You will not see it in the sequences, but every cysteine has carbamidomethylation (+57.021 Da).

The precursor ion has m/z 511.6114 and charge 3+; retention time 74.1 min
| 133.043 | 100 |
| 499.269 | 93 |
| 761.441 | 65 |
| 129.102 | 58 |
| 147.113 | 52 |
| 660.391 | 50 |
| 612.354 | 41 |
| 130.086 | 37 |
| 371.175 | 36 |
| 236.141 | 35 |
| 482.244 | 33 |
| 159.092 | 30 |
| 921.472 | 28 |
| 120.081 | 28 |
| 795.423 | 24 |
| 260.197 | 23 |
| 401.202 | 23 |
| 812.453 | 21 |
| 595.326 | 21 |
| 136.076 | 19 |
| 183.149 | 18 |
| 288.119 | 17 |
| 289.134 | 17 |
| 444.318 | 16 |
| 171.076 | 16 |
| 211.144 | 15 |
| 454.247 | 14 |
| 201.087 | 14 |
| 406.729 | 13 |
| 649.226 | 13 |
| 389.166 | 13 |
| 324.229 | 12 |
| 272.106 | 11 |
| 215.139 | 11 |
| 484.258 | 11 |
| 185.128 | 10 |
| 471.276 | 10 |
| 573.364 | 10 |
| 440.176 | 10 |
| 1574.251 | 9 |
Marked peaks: {"147.113": "y1", "260.197": "y2", "444.318": "y4", "573.364": "y5", "660.391": "y6", "761.441": "y7", "921.472": "y8", "289.134": "b2", "499.269": "b4", "612.354": "b5", "129.102": "y1-H2O", "130.086": "y1-NH3", "272.106": "b2-NH3", "482.244": "b4-NH3", "595.326": "b5-NH3", "471.276": "a4", "183.149": "int(PI-CO)", "185.128": "int(AL)", "201.087": "int(EA)", "211.144": "int(PI)", "288.119": "int(SEA)", "324.229": "int(PIL)", "371.175": "int(CPI)", "389.166": "int(TSEA)", "401.202": "int(SEAL)", "484.258": "int(CPIL)", "133.043": "imm C(cam)"}
Top hit: KCPILCTSEALLK (confident)
PTMs: only the fixed ones
Chemical formula: C66H117N17O20S2
Calculated mass: 1531.8102 Da
Error: +1.4 ppm
Share of listed intensity explained: 77%
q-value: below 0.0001
Protein match: Zinc finger protein 91-like (LOC113507241, A0A7E5X0B4)
Measured neutral mass: 1531.812 Da
Residues the ladder does not order: K1-C2, P3-I4, A10-L11

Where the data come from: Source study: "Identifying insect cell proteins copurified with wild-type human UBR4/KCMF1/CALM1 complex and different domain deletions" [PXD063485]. The sample material stems from Trichoplusia ni. Sample details: strain: High Five cells; material: purified recombinant human UBR4/KCMF1/CALM1 complex with copurified insect proteins; extract: HisTrap affinity and size-exclusion purification. Cleavage enzyme: trypsin. The peptide ions were fragmented by HCD; the mass spectrometer was Orbitrap Exploris 480.